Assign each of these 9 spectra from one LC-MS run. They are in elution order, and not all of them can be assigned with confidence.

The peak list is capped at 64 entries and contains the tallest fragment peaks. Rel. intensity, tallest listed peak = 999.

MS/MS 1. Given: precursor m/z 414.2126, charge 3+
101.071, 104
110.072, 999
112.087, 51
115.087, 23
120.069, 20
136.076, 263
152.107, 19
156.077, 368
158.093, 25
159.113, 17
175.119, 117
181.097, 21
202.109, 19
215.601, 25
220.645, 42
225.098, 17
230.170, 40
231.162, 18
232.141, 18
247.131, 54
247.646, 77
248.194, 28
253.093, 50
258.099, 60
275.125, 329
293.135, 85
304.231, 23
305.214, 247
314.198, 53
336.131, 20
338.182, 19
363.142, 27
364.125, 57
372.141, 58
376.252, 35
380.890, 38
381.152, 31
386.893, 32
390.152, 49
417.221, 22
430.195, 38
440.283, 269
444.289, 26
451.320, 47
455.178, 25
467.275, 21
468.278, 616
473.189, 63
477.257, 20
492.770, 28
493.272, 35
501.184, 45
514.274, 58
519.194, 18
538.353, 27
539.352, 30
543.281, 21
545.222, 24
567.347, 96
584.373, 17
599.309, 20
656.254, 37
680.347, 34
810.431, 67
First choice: (+304.21)-YVQDHHH via the M+1 peak (almost certain)
PTMs: a TMTpro tag on the N-terminus
Molecular formula: C49[13C]7H79N15[15N]2O15
Explained intensity: 71%
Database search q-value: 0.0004
Observed mass: 1239.616 Da (M+1 peak)
Residues whose order the peaks leave open: none
Ion assignments: immonium Q = 101.071, immonium H = 110.072, immonium Y = 136.076, y1 = 156.077, y3^2 = 215.601, y5^3 = 225.098, internal-DH = 253.093, y2-H2O = 275.125, y2 = 293.135, cleaved tag = 305.214, internal-QDH = 381.152, internal-DHH = 390.152, y3 = 430.195, a1 = 440.283, b1 = 468.278, a2 = 539.352, y4 = 545.222, b2 = 567.347, y5-NH3 = 656.254, b4 = 810.431

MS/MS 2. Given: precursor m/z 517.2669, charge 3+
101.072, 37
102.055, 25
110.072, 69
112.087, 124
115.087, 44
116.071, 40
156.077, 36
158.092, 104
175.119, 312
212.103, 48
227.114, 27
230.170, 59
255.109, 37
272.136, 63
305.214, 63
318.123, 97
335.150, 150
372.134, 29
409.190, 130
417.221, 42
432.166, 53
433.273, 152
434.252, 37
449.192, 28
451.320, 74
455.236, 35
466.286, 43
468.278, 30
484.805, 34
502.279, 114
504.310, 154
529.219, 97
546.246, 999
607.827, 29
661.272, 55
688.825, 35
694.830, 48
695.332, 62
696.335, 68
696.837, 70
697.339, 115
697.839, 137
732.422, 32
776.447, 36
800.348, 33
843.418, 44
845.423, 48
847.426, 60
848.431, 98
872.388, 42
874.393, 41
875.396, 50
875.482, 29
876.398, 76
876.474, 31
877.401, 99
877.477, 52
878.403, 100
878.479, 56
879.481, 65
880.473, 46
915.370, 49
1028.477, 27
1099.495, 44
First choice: (+304.21)-QALDRDPNC(+57.02)R via the M+1 peak (almost certain)
PTMs: a TMTpro tag on the N-terminus and carbamidomethylation on C9
Molecular formula: C56[13C]7H106N20[15N]2O21S
Explained intensity: 58%
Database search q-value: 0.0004
Observed mass: 1548.779 Da (M+1 peak)
Residues whose order the peaks leave open: L3-D4
Ion assignments: immonium Q = 101.072, immonium R-NH3 = 112.087, y1-NH3 = 158.092, y1 = 175.119, internal-PN = 212.103, internal-DR = 272.136, cleaved tag = 305.214, y2-NH3 = 318.123, y2 = 335.150, internal-PNC(+57.02) = 372.134, y6^2 = 409.190, y3-NH3 = 432.166, b1 = 433.273, y3 = 449.192, b6^2 = 502.279, b2 = 504.310, y4-NH3 = 529.219, y4 = 546.246, b8^2 = 607.827, y5 = 661.272, b4 = 732.422, y6-NH3 = 800.348, y7-NH3 = 915.370, y9-NH3 = 1099.495

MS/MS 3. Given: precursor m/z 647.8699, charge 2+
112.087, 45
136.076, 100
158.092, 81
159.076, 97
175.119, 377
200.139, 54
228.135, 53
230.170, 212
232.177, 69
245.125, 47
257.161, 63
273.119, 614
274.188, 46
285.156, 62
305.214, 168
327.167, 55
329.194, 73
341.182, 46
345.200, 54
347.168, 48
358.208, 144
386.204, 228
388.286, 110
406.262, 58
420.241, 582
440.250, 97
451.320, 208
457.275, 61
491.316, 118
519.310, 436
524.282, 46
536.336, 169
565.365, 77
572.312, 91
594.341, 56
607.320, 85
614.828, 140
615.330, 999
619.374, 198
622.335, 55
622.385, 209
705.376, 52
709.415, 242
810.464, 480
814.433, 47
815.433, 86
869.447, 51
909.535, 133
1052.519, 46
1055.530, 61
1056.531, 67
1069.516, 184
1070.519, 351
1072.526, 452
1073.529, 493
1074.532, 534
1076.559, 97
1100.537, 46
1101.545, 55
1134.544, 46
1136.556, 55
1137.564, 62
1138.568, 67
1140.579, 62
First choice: TGNLVTSGNK(+304.21) (almost certain)
PTMs: a TMTpro tag on K10
Molecular formula: C48[13C]7H96N14[15N]2O19
Mass error: +3.0 ppm
Explained intensity: 26%
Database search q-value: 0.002
Observed mass: 1293.725 Da
Residues whose order the peaks leave open: T1-G2
Ion assignments: b2 = 159.076, a3 = 245.125, b3 = 273.119, internal-GNL = 285.156, cleaved tag = 305.214, a4 = 358.208, b4 = 386.204, y1 = 451.320, y2 = 565.365, y3 = 622.385, y4 = 709.415, y5 = 810.464, y6 = 909.535

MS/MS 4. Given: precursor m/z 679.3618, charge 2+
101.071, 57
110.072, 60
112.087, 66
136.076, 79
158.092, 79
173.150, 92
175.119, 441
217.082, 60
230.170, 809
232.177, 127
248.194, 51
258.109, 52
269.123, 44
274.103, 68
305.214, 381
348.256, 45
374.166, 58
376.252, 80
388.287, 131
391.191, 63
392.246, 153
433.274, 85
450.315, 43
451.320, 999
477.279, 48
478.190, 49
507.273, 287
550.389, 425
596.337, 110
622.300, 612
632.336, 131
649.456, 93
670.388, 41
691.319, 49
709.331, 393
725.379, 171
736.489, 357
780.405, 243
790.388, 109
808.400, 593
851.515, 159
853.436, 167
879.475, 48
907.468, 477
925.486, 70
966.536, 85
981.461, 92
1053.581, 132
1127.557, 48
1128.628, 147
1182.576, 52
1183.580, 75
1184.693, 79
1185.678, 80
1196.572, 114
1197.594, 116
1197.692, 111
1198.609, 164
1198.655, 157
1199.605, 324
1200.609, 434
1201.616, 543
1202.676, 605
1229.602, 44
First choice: (+304.21)-AGYEQISER via the M+1 peak (highly likely)
PTMs: a TMTpro tag on the N-terminus
Molecular formula: C52[13C]7H94N14[15N]2O20
Explained intensity: 17%
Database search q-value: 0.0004
Observed mass: 1356.709 Da (M+1 peak)
Residues whose order the peaks leave open: S7-E8
Ion assignments: immonium Q = 101.071, immonium R-NH3 = 112.087, immonium Y = 136.076, y1-NH3 = 158.092, y1 = 175.119, cleaved tag = 305.214, a1 = 348.256, y3-NH3 = 374.166, b1 = 376.252, y3 = 391.191, b2 = 433.274, b3 = 596.337, y5 = 632.336, b4 = 725.379, b5 = 853.436, y8 = 981.461

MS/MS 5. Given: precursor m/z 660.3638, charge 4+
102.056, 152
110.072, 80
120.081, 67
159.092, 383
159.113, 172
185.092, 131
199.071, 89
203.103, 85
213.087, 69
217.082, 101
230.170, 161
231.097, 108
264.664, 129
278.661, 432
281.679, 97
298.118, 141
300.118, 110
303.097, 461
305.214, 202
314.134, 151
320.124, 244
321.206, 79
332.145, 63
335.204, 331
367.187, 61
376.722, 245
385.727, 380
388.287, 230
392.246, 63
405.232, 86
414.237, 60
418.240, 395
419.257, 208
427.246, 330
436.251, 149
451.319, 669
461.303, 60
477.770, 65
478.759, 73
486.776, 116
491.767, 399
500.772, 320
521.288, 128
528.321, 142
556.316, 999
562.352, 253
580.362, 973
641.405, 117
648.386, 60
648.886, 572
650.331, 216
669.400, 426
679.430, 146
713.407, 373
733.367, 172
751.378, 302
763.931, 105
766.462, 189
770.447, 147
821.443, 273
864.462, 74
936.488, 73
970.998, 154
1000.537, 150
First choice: (+304.21)-SEETLK(+304.21)ETDTESVEK(+304.21) via the M+1 peak (almost certain)
PTMs: a TMTpro tag on the N-terminus, a TMTpro tag on K6 and a TMTpro tag on K15
Molecular formula: C94[13C]21H192N20[15N]6O42
Explained intensity: 37%
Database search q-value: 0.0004
Observed mass: 2637.426 Da (M+1 peak)
Residues whose order the peaks leave open: T10-E11
Ion assignments: immonium E = 102.056, y2-H2O^2 = 281.679, cleaved tag = 305.214, b1 = 392.246, y1 = 451.319, b2 = 521.288, y2-H2O = 562.352, y2 = 580.362, b6^2 = 648.886, b3 = 650.331, y3 = 679.430, b7^2 = 713.407, b4-H2O = 733.367, b4 = 751.378, b8^2 = 763.931, y4 = 766.462, b9^2 = 821.443, b5 = 864.462, b11^2 = 936.488, b12-H2O^2 = 970.998

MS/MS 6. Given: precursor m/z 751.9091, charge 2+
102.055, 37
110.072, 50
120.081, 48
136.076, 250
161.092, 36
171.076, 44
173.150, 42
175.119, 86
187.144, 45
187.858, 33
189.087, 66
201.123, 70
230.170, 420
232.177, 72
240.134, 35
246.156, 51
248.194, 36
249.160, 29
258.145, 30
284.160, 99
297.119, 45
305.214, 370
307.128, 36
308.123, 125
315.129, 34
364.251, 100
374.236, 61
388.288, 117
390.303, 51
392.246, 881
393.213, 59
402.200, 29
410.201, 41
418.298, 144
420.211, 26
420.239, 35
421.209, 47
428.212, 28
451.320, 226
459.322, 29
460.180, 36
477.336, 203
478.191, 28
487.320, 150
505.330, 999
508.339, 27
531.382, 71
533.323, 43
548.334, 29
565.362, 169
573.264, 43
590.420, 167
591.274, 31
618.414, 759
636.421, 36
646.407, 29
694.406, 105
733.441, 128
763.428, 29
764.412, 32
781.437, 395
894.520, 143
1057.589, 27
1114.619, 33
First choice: STISGYISENK(+304.21) (almost certain)
PTMs: a TMTpro tag on K11
Molecular formula: C59[13C]7H108N14[15N]2O23
Mass error: +5.8 ppm
Explained intensity: 30%
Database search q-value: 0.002
Observed mass: 1501.804 Da
Residues whose order the peaks leave open: S1-T2, I3-G5
Ion assignments: immonium E = 102.055, immonium Y = 136.076, a2 = 161.092, b2-H2O = 171.076, b2 = 189.087, internal-ISG-H2O = 240.134, internal-ISG = 258.145, b3-H2O = 284.160, cleaved tag = 305.214, internal-SGY = 308.123, internal-ISGY = 421.209, b5-H2O = 428.212, y1 = 451.320, y2-NH3 = 548.334, y2 = 565.362, b6-H2O = 591.274, y3 = 694.406, y4-H2O = 763.428, y4-NH3 = 764.412, y4 = 781.437, y5 = 894.520, y6 = 1057.589

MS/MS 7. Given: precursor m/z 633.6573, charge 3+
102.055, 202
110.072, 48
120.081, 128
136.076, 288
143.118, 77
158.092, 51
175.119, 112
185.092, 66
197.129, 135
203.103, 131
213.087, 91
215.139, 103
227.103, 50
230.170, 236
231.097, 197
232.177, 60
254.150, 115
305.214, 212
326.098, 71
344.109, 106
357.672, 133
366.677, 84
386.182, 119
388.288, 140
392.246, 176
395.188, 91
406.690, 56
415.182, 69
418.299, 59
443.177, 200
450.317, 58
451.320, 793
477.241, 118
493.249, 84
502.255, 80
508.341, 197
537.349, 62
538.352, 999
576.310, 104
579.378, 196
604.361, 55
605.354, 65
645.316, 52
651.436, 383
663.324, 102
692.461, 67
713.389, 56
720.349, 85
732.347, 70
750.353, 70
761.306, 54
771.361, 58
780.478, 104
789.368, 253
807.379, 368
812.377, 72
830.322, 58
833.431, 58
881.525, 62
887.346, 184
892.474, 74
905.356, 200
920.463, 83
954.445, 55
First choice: (+304.21)-SS(+79.97)SDSGLTELSK(+304.21) (about even); alternatively (+304.21)-SSS(+79.97)DSGLTELSK(+304.21) (about even)
The peaks do not settle the modification site.
Observed mass: 1897.950 Da
Ion assignments under the best match: immonium E = 102.055, internal-LT-H2O = 197.129, internal-TE-CO = 203.103, internal-TE-H2O = 213.087, internal-LT = 215.139, internal-TE = 231.097, cleaved tag = 305.214, b1 = 392.246, y1 = 451.320, y2 = 538.352, y3 = 651.436, b4-H3PO4 = 663.324, b5-H3PO4 = 750.353, b4 = 761.306, y4 = 780.478, b6-H3PO4 = 807.379, b5-H2O = 830.322, y5 = 881.525, b6-H2O = 887.346, b6 = 905.356, b7-H3PO4 = 920.463

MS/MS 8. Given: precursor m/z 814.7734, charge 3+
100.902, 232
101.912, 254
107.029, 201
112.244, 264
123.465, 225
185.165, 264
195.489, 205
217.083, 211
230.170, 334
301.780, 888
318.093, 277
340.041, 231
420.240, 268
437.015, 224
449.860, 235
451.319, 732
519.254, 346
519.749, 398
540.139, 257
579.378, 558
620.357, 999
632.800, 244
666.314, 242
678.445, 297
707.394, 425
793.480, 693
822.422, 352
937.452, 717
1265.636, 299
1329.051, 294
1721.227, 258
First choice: (+304.21)-DTVSDDTQVLGNVDVQK(+304.21) via the M+1 peak (almost certain)
PTMs: a TMTpro tag on the N-terminus and a TMTpro tag on K17
Molecular formula: C91[13C]14H175N23[15N]4O38
Explained intensity: 51%
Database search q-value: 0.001
Observed mass: 2441.298 Da (M+1 peak)
Residues whose order the peaks leave open: T2-V3, T7-V9, L10-V13
Ion assignments: internal-DT = 217.083, internal-SDD = 318.093, b1 = 420.240, y1 = 451.319, y2 = 579.378, b3 = 620.357, y3 = 678.445, b4 = 707.394, y4 = 793.480, b5 = 822.422, b6 = 937.452, b9 = 1265.636

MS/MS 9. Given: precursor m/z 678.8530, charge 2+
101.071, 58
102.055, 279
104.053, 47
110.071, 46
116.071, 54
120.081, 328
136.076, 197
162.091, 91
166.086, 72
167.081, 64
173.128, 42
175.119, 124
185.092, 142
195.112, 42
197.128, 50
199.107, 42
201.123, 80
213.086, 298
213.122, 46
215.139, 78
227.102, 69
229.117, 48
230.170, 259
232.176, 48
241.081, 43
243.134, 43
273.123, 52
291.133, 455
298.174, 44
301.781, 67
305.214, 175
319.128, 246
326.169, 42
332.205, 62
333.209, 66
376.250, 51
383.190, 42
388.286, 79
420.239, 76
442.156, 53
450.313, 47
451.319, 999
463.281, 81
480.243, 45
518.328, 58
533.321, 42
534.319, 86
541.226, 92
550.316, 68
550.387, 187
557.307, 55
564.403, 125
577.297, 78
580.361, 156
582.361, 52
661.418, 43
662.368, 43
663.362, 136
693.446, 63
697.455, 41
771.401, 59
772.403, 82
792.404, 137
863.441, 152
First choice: (+304.21)-SAAEEALQSF (more likely than not)
Observed mass: 1355.691 Da
Ion assignments: immonium Q = 101.071, immonium E = 102.055, immonium F = 120.081, y1 = 166.086, cleaved tag = 305.214, b2 = 463.281, b3 = 534.319, b4 = 663.362, b5 = 792.404, b6 = 863.441

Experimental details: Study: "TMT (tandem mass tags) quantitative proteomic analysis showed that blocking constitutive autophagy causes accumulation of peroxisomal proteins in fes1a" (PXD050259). Source species: Arabidopsis thaliana. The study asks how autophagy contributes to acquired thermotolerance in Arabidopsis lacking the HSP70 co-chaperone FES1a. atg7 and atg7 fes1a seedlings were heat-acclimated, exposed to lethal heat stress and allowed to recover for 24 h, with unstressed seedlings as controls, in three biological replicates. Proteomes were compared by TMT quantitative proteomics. The sample: material: seedlings; medium: MS solid medium. For digestion, trypsin was used. Instrument: Q Exactive HF (fragmentation by HCD).